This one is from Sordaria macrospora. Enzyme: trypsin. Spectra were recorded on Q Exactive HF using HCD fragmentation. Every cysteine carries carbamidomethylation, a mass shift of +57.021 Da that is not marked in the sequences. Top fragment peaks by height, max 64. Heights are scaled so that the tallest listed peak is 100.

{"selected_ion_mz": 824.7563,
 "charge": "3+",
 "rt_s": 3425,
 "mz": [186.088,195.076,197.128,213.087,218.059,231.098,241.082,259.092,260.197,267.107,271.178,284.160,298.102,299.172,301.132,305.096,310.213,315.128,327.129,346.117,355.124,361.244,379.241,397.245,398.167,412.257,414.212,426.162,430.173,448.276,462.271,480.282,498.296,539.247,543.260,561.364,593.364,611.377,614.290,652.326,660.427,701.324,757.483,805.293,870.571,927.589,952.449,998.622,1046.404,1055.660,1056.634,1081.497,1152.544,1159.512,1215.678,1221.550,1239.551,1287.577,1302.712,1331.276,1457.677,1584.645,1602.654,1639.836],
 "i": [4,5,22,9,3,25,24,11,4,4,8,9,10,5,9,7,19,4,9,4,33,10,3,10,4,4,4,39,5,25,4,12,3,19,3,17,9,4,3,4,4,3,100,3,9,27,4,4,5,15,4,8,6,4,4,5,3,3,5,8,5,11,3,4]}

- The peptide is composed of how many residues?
  Length: 24 residues.

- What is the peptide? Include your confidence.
  EEGGALLYHEASCGAGLPVISTIK (very high)

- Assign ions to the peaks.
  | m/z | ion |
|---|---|
| 757.483 | y7 |
| 426.162 | b5-H2O |
| 355.124 | b4-H2O |
| 927.589 | y9 |
| 231.098 | a2 |
| 448.276 | y4 |
| 241.082 | b2-H2O |
| 197.128 | PV internal |
| 310.213 | LPV internal |
| 539.247 | b6-H2O |
| 561.364 | y5 |
| 1055.660 | y11 |
| 259.092 | b2 |
| 298.102 | b3-H2O |
| 361.244 | y3 |
| 397.245 | PVIS internal |
| 870.571 | y8 |
| 301.132 | YH internal |
| 1081.497 | b10-H2O |
| 1152.544 | b11-H2O |
| 430.173 | YHE internal |
| 1302.712 | y13 |
| 299.172 | GGAL internal |
| 1215.678 | y12 |
| 1639.836 | y16 |
| 660.427 | y6 |
| 260.197 | y2 |
| 186.088 | GGA internal |
| 346.117 | CGAG internal |
| 267.107 | HE internal |
| 652.326 | b7-H2O |
| 414.212 | LYH internal |
| 998.622 | y10 |
| 952.449 | b9-H2O |
| 611.377 | PVISTI internal |
| 315.128 | EGGA internal |
| 379.241 | y7^2 |
| 218.059 | CG internal |
| 543.260 | LYHE internal |
| 1239.551 | b12-H2O |
| 498.296 | PVIST internal |

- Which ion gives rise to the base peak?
  The peak at m/z 757.483 is assigned to y7, which represents the last 7 residues (PVISTIK), charge 1+.

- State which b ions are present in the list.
  b2.

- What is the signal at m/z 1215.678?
  For m/z 1215.678, the assignment is y12: the last 12 residues (CGAGLPVISTIK), charge 1+.

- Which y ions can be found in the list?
  y2, y3, y4, y5, y6, y7, y8, y9, y10, y11, y12, y13 and y16.